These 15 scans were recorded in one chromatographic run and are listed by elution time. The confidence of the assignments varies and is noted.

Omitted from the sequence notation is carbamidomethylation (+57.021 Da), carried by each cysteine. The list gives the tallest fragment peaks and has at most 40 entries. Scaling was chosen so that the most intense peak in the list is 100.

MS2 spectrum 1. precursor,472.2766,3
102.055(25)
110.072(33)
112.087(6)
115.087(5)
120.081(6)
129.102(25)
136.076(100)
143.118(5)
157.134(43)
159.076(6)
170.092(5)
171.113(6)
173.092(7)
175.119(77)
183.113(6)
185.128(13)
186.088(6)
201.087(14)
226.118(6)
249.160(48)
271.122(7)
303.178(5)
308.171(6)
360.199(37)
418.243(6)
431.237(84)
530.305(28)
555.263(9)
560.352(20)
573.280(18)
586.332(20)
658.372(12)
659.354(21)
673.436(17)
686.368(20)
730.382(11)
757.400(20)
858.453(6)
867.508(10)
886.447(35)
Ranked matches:
1. LYGTLGHLASVKR [90%]
Precursor neutral mass: 1413.808 Da
Ion assignments: 110.07 immonium H, 112.09 immonium R-NH3, 136.08 immonium Y, 175.12 y1, 249.16 a2, 308.17 internal LGH, 530.31 b5-H2O, 560.35 y5, 673.44 y6, 867.51 y8
Probable co-eluting peptide: MRPTSLAEVAGQR [z=3] - 303.18 y2, 360.20 y3, 431.24 y4, 573.28 b5, 686.37 b6, 730.38 y7, 757.40 b7, 886.45 b8

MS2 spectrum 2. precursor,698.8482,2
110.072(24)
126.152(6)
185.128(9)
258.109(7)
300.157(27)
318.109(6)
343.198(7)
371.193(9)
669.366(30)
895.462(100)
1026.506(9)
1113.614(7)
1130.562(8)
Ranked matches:
1. LADAMPEPQTPAR [90%]
Precursor neutral mass: 1395.682 Da
Ion assignments: 185.13 b2, 258.11 internal ADA, 300.16 b3, 343.20 a4, 371.19 b4, 669.37 y6, 895.46 y8, 1026.51 y9

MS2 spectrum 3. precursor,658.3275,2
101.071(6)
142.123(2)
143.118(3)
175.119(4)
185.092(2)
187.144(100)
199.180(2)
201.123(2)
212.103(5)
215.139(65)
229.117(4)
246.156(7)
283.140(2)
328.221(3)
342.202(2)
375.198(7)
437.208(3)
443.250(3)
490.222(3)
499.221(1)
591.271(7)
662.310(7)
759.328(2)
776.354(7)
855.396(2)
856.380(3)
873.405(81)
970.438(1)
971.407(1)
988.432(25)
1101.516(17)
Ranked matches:
1. TLIDPNATDEAR [99%]
Precursor neutral mass: 1314.640 Da
Ion assignments: 175.12 y1, 187.14 a2, 201.12 internal ID-CO, 212.10 internal PN, 215.14 b2, 229.12 internal ID, 246.16 y2, 283.14 internal PNA, 328.22 b3, 342.20 internal LID, 375.20 y3, 437.21 y8++, 443.25 b4, 490.22 y4, 591.27 y5, 662.31 y6, 759.33 y7-NH3, 776.35 y7, 855.40 y8-H2O, 856.38 y8-NH3, 873.41 y8, 971.41 y9-NH3, 988.43 y9, 1101.52 y10

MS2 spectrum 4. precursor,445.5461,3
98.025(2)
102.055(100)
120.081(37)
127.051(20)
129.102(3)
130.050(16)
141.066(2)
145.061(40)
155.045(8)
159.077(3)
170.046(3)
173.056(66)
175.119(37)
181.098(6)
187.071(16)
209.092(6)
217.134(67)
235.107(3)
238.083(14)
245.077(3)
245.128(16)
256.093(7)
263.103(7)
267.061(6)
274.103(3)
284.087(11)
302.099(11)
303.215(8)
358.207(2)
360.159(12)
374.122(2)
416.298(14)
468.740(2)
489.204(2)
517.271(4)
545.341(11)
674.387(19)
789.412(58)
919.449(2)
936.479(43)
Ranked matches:
1. DGEPFDEELKR [99%]
Precursor neutral mass: 1333.616 Da
Ion assignments: 102.06 immonium E, 120.08 immonium F, 145.06 a2, 155.05 b2-H2O, 159.08 internal GE-CO, 173.06 b2, 175.12 y1, 187.07 internal GE, 217.13 internal PF-CO, 235.11 internal FD-CO, 245.08 internal DE, 245.13 internal PF, 263.10 internal FD, 274.10 a3, 284.09 b3-H2O, 302.10 b3, 303.22 y2, 360.16 internal PFD, 374.12 internal DEE, 416.30 y3, 468.74 y7++, 517.27 y8++, 545.34 y4, 674.39 y5, 789.41 y6, 919.45 y7-NH3, 936.48 y7

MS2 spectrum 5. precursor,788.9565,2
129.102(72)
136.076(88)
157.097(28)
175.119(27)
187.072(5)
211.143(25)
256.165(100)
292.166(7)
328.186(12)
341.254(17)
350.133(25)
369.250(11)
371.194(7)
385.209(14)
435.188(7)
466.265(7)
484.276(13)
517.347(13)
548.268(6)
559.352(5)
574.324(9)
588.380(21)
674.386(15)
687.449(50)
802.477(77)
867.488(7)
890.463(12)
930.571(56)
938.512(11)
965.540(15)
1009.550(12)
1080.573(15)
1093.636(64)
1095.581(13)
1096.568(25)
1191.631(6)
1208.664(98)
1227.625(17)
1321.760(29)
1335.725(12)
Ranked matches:
1. VGVIDYKDVATLRK [99%]
Precursor neutral mass: 1575.898 Da
Ion assignments: 129.10 a2, 136.08 immonium Y, 157.10 b2, 256.17 b3, 292.17 internal YK, 328.19 internal VID, 341.25 a4, 369.25 b4, 385.21 internal GVID, 466.27 b5-H2O, 484.28 b5, 517.35 y4, 588.38 y5, 687.45 y6, 802.48 y7, 890.46 b8, 930.57 y8, 1093.64 y9, 1191.63 y10-NH3, 1208.66 y10, 1321.76 y11

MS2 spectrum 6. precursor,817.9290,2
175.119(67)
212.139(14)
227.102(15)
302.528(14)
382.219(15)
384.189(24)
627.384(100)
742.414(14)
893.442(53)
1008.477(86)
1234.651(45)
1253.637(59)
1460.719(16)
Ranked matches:
1. GAPRPVEADDLLPER [90%]
Precursor neutral mass: 1633.843 Da
Ion assignments: 175.12 y1, 227.10 internal PE, 382.22 b4, 384.19 y3-NH3, 627.38 y5, 742.41 y6, 893.44 b9, 1008.48 b10, 1234.65 b12, 1253.64 y11, 1460.72 b14

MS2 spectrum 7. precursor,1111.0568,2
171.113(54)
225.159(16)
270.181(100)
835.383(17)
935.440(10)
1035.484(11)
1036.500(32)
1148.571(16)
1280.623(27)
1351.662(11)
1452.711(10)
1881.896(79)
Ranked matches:
1. GLVAPGSSTTAMLTVQNETESK [60%]
Precursor neutral mass: 2220.099 Da
Ion assignments: 171.11 b2, 270.18 b3, 835.38 y7, 1035.48 y9, 1148.57 y10

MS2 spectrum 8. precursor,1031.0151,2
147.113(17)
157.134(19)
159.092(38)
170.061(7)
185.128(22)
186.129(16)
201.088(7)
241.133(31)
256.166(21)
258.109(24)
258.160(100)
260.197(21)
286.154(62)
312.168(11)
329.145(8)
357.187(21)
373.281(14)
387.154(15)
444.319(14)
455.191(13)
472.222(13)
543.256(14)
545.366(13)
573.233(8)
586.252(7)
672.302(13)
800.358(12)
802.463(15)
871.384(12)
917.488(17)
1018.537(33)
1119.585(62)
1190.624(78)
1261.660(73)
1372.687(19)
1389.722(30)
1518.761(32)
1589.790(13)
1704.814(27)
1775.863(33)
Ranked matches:
1. WVADAEQAATTDEQTALLK [99%]
Precursor neutral mass: 2060.016 Da
Ion assignments: 147.11 y1, 157.13 internal AL-CO, 159.09 immonium W, 185.13 internal AL, 201.09 internal AE, 258.11 internal EQ, 258.16 a2, 260.20 y2, 286.15 b2, 329.15 internal AEQ, 357.19 b3, 373.28 y3, 444.32 y4, 472.22 b4, 543.26 b5, 545.37 y5, 672.30 b6, 800.36 b7, 802.46 y7, 871.38 b8, 917.49 y8, 1018.54 y9, 1119.59 y10, 1190.62 y11, 1261.66 y12, 1372.69 y13-NH3, 1389.72 y13, 1518.76 y14, 1589.79 y15, 1704.81 y16, 1775.86 y17

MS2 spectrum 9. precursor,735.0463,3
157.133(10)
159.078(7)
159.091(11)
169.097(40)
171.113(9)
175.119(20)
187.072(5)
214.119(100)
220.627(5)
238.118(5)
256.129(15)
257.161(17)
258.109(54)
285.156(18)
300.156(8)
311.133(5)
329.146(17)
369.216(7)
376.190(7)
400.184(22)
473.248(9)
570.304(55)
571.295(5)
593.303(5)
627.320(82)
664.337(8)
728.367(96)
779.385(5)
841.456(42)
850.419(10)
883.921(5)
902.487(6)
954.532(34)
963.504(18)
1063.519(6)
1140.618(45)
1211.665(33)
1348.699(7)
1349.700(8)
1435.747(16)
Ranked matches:
1. AAAADPSALSHAWLITGPPGSGR [99%]
Precursor neutral mass: 2202.117 Da
Ion assignments: 159.08 internal SA, 159.09 immonium W, 175.12 y1, 187.07 internal AD, 214.12 b3, 238.12 internal PSA-H2O, 256.13 internal PSA, 257.16 a4, 258.11 internal AAD, 285.16 b4, 329.15 internal AAAD, 369.22 internal PSAL, 376.19 y4, 400.18 b5, 473.25 y5, 570.30 y6, 593.30 internal PSALSH, 627.32 y7, 728.37 y8, 841.46 y9, 902.49 y18++, 954.53 y10, 1063.52 b12, 1140.62 y11, 1211.67 y12, 1348.70 y13, 1349.70 y13 13C, 1435.75 y14

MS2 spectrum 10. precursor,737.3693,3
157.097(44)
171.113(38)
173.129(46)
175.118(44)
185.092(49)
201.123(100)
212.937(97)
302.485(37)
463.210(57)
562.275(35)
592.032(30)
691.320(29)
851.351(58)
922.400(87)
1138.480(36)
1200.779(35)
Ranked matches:
1. KLGLGLLETFSEACEVCAGR [90%]
Precursor neutral mass: 2209.086 Da
Ion assignments: 171.11 internal LG, 175.12 y1, 463.21 y4, 562.28 y5, 691.32 y6, 851.35 y7, 922.40 y8, 1138.48 y10

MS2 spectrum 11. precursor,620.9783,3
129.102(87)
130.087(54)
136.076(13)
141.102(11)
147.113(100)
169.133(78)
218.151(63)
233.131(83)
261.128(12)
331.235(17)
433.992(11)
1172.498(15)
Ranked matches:
1. M[Oxidation]LDFIRFDDDFVLAK [90%]
Precursor neutral mass: 1859.913 Da
Ion assignments: 129.10 y1-H2O, 130.09 y1-NH3, 147.11 y1, 218.15 y2, 233.13 a2, 261.13 b2, 331.24 y3

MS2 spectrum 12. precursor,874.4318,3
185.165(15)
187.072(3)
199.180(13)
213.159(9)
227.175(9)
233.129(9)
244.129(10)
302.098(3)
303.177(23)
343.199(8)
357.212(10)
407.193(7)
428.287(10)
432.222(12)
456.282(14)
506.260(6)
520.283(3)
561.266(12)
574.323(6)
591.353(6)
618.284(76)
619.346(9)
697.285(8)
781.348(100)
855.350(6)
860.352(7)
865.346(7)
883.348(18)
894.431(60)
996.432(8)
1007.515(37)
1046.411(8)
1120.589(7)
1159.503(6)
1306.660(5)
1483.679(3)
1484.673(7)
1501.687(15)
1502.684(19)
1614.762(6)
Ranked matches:
1. VLSGVYPYGTYDGEILLYGEEQR [50%]
2. VLSGVYPYGSYEGEILLYGEEQR [50%]
Different peptides fit this precursor.
Precursor neutral mass: 2620.274 Da
Ion assignments (top candidate): 185.17 a2, 187.07 internal GE, 199.18 internal IL-CO, 213.16 b2, 227.18 internal IL, 244.13 internal SGV, 302.10 internal DGE, 303.18 y2, 357.21 b4, 407.19 internal SGVY, 428.29 a5, 432.22 y3, 456.28 b5, 561.27 y4, 591.35 a6, 618.28 y5, 619.35 b6, 697.29 internal PYGTYD, 781.35 y6, 894.43 y7, 1007.52 y8, 1120.59 y9, 1306.66 y11, 1483.68 b14-H2O, 1501.69 b14, 1502.68 b14 13C, 1614.76 b15

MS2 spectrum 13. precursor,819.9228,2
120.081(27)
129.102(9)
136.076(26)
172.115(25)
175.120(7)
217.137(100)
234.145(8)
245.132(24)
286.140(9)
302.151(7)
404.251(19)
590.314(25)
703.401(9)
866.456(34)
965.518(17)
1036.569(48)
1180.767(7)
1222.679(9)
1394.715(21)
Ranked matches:
1. MLGDSVAVYLADGLSK [99%]
Precursor neutral mass: 1637.831 Da
Ion assignments: 129.10 y1-H2O, 136.08 immonium Y, 217.14 a2, 234.15 y2, 245.13 b2, 286.14 internal LGD, 302.15 b3, 404.25 y4, 590.31 y6, 703.40 y7, 866.46 y8, 1036.57 y10, 1222.68 y12, 1394.72 y14

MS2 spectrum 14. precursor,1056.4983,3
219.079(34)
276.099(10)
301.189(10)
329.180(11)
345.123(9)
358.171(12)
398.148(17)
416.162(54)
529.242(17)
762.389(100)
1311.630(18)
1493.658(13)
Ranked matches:
1. SMGSALGTDDGWQTVWSLLERDPASNAFR [60%]
Precursor neutral mass: 3166.473 Da
Ion assignments: 219.08 b2, 276.10 b3, 329.18 internal QTV, 345.12 b4-H2O, 416.16 b5-H2O, 529.24 b6-H2O, 762.39 y7

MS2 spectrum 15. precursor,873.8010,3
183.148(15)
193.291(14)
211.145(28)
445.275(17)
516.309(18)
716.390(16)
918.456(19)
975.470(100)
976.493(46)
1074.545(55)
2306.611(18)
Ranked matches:
1. GIPLLFLQNITGFMVGSDAEAGGIAK [60%]
Precursor neutral mass: 2618.381 Da
Ion assignments: 183.15 internal IP-CO, 211.15 internal IP, 445.28 y5, 516.31 y6, 716.39 y8, 918.46 y10, 975.47 y11, 1074.55 y12

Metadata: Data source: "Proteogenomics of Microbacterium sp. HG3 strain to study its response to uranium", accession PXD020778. The sample was prepared from Microbacterium sp. Sample conditions: strain: HG3. The digestion used trypsin. Instrument: Q Exactive HF.